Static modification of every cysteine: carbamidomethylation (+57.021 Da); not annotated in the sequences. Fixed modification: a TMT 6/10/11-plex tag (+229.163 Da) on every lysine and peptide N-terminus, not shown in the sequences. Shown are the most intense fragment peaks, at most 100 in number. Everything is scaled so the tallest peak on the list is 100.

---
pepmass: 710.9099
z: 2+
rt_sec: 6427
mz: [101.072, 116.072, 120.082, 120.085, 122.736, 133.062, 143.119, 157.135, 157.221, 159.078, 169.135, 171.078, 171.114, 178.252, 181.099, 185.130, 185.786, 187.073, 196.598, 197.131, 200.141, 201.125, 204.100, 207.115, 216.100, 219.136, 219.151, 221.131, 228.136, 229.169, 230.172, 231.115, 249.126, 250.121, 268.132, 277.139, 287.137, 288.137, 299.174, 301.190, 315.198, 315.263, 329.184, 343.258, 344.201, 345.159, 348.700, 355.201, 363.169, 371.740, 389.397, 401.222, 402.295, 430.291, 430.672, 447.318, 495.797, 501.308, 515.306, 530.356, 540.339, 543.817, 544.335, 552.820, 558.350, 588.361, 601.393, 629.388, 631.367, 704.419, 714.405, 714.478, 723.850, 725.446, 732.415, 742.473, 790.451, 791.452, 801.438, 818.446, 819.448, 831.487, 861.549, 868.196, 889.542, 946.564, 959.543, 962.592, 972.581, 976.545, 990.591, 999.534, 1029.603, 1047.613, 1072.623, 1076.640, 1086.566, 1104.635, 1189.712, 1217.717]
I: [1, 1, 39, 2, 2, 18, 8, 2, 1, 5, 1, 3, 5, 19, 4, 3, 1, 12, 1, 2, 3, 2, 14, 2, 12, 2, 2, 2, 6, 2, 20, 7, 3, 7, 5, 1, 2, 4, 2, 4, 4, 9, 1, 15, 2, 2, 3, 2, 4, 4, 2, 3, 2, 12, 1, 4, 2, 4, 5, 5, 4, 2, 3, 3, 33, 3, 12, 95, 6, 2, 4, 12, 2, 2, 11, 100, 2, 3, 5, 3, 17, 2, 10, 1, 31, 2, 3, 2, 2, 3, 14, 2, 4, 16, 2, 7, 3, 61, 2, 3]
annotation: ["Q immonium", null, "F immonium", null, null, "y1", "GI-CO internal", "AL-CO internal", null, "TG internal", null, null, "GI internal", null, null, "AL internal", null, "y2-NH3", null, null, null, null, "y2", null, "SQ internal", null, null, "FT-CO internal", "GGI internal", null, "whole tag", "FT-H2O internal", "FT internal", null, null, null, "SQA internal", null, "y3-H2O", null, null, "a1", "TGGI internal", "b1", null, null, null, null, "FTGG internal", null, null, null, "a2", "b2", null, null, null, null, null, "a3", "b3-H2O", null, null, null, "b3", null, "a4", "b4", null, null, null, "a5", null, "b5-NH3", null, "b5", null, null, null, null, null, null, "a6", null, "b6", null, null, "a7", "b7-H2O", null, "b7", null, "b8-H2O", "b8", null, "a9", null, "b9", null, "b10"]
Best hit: ISQALFTGGIAN (confidence 99%)
PTMs: only the fixed ones
Mass error: +9.0 ppm
Share of listed intensity explained: 76%
Bond coverage: 11 of 11
From protein: Tyrosine--tRNA ligase (tyrS, B8G0N6)
Location: 319-330
Neutral mass: 1419.805 Da
Cleavage: one end was not made by the enzyme

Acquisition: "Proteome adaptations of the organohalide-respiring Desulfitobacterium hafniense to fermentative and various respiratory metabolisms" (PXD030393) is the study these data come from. Material from Desulfitobacterium hafniense DCB-2 was analysed. The sample: strain: DCB-2; material: cells; extract: OFF-Gel peptide fraction; fraction: 06. The digestion used trypsin. Fragmentation: HCD; instrument: Orbitrap Fusion Lumos.